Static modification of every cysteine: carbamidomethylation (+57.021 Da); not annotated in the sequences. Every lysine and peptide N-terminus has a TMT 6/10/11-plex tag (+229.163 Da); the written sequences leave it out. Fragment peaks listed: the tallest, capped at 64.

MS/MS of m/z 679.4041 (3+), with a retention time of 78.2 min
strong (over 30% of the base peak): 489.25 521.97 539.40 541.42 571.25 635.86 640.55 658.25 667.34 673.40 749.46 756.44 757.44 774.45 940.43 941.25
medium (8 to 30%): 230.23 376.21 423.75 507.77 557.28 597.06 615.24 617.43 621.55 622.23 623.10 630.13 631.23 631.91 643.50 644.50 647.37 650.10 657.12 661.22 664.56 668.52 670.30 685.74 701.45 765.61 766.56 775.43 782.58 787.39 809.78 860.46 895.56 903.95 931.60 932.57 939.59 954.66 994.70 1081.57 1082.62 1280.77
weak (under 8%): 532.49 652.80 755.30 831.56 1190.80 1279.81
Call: SGDKPVVQ[Deamidated]VQYK
Assignment confidence: 99%
PTMs: deamidation on Q8; Calculated monoisotopic mass: 2035.1922 Da; Intensity explained: 42%; Source protein: Uncharacterized protein (PAPYR_829, A0ABQ8UW42); Species: Paratrimastix pyriformis
Annotated peaks: 376.21 y1, 423.75 b4²⁺, 489.25 b3, 521.97 b6²⁺, 539.40 y2, 571.25 b7²⁺, 635.86 b8²⁺, 667.34 y3, 668.52 y3 iso1, 673.40 prec-H2O³⁺, 685.74 b9²⁺, 749.46 b10²⁺, 766.56 y4, 774.45 y9²⁺, 860.46 y11²⁺, 895.56 y5, 994.70 y6, 1190.80 y8

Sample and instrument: Sample source (organism): Paratrimastix pyriformis. Recorded for this sample: material: cells; tmt channels: differential centrifugation subcellular fractions (LOPIT). Protease: trypsin. MS/MS on Orbitrap Fusion, fragmentation by CID. Low-resolution MS/MS; allow 0.5 m/z on fragment masses.